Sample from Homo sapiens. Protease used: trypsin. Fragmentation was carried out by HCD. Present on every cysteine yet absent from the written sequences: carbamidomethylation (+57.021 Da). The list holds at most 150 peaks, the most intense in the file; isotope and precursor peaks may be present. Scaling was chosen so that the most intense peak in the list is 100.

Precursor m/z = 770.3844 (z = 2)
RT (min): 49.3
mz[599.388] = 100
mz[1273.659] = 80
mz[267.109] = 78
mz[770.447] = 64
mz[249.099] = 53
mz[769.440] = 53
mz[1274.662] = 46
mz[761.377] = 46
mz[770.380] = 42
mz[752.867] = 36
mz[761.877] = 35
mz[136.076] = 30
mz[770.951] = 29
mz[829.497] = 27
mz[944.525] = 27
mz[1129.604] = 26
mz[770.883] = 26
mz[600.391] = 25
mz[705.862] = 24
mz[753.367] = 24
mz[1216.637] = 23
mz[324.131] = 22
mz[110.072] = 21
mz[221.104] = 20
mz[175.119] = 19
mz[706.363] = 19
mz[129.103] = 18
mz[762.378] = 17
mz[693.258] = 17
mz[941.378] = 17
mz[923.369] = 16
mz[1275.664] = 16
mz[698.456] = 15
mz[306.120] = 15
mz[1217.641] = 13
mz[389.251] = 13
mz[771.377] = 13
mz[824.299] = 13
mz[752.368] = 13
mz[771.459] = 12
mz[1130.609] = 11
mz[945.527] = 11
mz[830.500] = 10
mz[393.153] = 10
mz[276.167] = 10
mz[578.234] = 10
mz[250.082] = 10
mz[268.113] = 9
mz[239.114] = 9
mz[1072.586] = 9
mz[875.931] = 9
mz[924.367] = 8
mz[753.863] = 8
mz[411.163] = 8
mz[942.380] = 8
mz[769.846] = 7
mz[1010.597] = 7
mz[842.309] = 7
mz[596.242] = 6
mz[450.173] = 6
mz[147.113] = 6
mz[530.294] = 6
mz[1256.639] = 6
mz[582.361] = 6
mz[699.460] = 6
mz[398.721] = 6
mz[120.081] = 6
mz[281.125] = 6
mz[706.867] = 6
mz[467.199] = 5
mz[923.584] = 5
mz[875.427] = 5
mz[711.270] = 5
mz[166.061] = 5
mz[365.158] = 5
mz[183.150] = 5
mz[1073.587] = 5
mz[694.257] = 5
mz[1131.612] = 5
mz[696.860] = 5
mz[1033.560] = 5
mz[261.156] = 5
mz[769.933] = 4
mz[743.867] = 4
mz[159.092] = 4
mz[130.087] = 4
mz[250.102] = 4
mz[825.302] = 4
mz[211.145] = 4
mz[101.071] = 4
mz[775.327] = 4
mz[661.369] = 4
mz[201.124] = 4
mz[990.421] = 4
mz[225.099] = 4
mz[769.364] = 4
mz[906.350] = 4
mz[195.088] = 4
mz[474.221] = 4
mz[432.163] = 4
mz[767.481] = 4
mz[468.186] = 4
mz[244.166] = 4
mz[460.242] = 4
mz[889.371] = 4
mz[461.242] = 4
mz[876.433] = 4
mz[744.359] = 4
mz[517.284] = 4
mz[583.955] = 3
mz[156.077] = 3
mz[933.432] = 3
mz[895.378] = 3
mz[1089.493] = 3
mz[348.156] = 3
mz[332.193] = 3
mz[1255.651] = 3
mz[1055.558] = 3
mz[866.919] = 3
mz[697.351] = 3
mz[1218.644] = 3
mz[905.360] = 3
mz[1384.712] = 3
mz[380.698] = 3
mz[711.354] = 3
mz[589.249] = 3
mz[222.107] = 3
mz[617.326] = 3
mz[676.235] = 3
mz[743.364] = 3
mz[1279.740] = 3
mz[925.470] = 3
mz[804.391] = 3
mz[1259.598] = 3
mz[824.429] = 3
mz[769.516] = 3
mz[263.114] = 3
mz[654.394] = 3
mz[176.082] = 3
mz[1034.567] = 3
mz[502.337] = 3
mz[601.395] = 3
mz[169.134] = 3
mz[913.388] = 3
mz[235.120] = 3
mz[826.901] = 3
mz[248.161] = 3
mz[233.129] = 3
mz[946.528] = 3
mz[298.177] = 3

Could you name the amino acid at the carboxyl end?
Residue: arginine (R).

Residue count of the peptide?
Length: 14 residues.

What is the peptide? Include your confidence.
{"EHGSGQDMVPILTR": "99%"}

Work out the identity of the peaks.
Q immonium at 101.071; H immonium at 110.072; y1 at 175.119; internal PI-CO at 183.150; internal HG at 195.088; internal PI at 211.145; a2 at 239.114; b2-H2O at 249.099; b2-H2O isotope at 250.102; b2 at 267.109; b2 isotope at 268.113; y2 at 276.167; b3-H2O at 306.120; b3 at 324.131; y3 at 389.251; b4-H2O at 393.153; b4 at 411.163; b5-H2O at 450.173; b5 at 468.186; y4 at 502.337; b6-H2O at 578.234; y5-NH3 at 582.361; b6 at 596.242; y5 at 599.388; y5 isotope at 600.391; y5 2nd isotope at 601.395; b7-H2O at 693.258; b7-H2O isotope at 694.257; y13-H2O++ at 696.860; y13-NH3++ at 697.351; y6 at 698.456; y6 isotope at 699.460; y13++ at 705.862; y13++ isotope at 706.363; y13++ 2nd isotope at 706.867; b7 at 711.270; precursor-H2O++ at 761.377; precursor-H2O++ isotope at 761.877; precursor-H2O++ 2nd isotope at 762.378; precursor++ at 770.380; precursor++ isotope at 770.883; b8-H2O at 824.299; b8-H2O isotope at 825.302; y7 at 829.497; y7 isotope at 830.500; b8 at 842.309; a9 at 913.388; b9-H2O at 923.369; b9-H2O isotope at 924.367; b9 at 941.378; b9 isotope at 942.380; y8 at 944.525; y8 isotope at 945.527; y8 2nd isotope at 946.528; y9-NH3 at 1055.558; y9 at 1072.586; y9 isotope at 1073.587; y10 at 1129.604; y10 isotope at 1130.609; y10 2nd isotope at 1131.612; y11 at 1216.637; y11 isotope at 1217.641; y11 2nd isotope at 1218.644; y12-H2O at 1255.651; y12-NH3 at 1256.639; y12 at 1273.659; y12 isotope at 1274.662; y12 2nd isotope at 1275.664

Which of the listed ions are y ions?
y1, y2, y3, y4, y5, y6, y7, y8, y9, y10, y11, y12 and y13.